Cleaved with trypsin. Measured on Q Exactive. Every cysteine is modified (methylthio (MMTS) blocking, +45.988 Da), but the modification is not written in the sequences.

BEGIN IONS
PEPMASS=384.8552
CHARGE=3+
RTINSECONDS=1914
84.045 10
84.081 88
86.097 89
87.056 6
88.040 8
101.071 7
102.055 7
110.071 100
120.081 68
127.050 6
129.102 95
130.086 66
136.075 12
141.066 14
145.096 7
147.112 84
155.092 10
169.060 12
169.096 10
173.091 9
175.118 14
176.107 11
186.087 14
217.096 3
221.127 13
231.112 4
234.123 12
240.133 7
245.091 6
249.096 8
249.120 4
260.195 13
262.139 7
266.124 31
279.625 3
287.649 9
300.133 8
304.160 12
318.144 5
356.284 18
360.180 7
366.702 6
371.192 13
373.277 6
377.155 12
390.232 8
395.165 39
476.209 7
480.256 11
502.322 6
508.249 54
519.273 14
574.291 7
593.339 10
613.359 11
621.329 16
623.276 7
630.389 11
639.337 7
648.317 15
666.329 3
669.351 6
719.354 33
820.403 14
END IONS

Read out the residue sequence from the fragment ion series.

Since the precursor at m/z 384.8552 has charge 3+, its neutral mass is 1151.544 Da.

We read the y series from the C-terminus, starting from water plus a proton (19.018):
y1 147.112: +128.094 = K
y2 262.139: +115.027 = D
y3 390.232: +128.093 = K
y4 519.273: +129.041 = E
y5 648.317: +129.044 = E
y6 719.354: +71.037 = A
y7 820.403: +101.049 = T
From the final y ion to the full peptide (MH+): 332.15 = a gap (residues unknown)

That gives [332.15 Da]TAEEKDK; these steps do not settle the rest.

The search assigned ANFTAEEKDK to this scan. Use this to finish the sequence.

The gap of 332.15 is ANF, calculated 332.148.
The peptide's calculated mass is 1151.546 Da.

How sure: 99%
Interpreted peaks: 129.102 [y1-H2O]; 84.081 [imm K-NH3]; 147.112 [y1]; 120.081 [imm F]; 130.086 [y1-NH3]; 719.354 [y6]; 648.317 [y5]; 186.087 [b2]; 820.403 [y7]; 519.273 [y4]; 169.060 [b2-NH3]; 84.045 [imm E-H2O]; 390.232 [y3]; 88.040 [imm D]; 102.055 [imm E]; 360.180 [y6++]; 262.139 [y2]; 87.056 [imm N]